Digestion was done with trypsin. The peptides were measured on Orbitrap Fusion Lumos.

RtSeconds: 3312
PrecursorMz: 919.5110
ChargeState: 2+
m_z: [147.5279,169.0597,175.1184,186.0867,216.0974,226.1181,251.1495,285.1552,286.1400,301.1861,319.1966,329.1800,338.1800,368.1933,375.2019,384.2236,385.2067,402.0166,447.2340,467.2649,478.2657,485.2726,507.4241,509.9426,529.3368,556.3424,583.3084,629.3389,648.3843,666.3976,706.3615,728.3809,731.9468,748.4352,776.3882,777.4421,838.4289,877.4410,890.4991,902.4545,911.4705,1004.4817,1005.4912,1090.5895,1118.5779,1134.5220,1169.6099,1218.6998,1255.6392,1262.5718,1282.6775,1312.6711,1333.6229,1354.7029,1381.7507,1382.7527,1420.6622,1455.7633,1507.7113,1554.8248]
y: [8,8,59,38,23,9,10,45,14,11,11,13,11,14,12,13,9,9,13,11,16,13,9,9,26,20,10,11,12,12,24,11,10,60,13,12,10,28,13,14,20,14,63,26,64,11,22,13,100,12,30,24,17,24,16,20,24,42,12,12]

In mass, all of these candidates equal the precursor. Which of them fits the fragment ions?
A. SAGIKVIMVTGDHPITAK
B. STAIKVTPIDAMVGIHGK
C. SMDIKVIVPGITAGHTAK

Selected: A, SAGIKVIMVTGDHPITAK. Per candidate, the matched b and y ions number 10 for A, 0 for B and 2 for C.

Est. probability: 99%
Peak identities:
b(3) 216.10
y(3)-H2O 301.19
y(3) 319.20
b(4) 329.18
y(5) 529.34
b(6) 556.34
y(6)-H2O 648.38
y(6) 666.40
y(8) 838.43
y(11) 1169.61
y(12) 1282.68
y(13) 1381.75
y(13)+i 1382.75